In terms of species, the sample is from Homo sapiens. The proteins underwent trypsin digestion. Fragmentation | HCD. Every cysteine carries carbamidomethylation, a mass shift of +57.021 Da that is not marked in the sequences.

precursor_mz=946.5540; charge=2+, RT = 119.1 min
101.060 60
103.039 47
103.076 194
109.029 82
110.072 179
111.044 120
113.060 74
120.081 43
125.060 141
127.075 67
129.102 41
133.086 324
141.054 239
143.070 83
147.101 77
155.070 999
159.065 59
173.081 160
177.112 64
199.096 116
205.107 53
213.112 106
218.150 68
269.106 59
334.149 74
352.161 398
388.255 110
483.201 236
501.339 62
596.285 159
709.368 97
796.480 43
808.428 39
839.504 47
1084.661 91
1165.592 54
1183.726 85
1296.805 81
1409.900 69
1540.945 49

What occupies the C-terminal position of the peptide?
The residue is lysine (K).

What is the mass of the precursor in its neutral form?
1891.093 Da, i.e. (m/z − 1.00728) × 2.

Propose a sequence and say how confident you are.
DVHMLLVDLELLLGIAK
How sure: secure

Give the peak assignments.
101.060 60 n/a
103.039 47 n/a
103.076 194 n/a
109.029 82 n/a
110.072 179 immonium H
111.044 120 n/a
113.060 74 n/a
120.081 43 n/a
125.060 141 n/a
127.075 67 n/a
129.102 41 y1-H2O
133.086 324 n/a
141.054 239 n/a
143.070 83 n/a
147.101 77 n/a
155.070 999 n/a
159.065 59 n/a
173.081 160 n/a
177.112 64 n/a
199.096 116 n/a
205.107 53 n/a
213.112 106 n/a
218.150 68 y2
269.106 59 n/a
334.149 74 b3-H2O
352.161 398 b3
388.255 110 y4
483.201 236 b4
501.339 62 y5
596.285 159 b5
709.368 97 b6
796.480 43 n/a
808.428 39 n/a
839.504 47 y15²⁺
1084.661 91 y10
1165.592 54 b10
1183.726 85 y11
1296.805 81 y12
1409.900 69 y13
1540.945 49 y14

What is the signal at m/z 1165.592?
The peak at m/z 1165.592 is b10: the first 10 residues (DVHMLLVDLE), charge 1+.

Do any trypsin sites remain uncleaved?
No, none.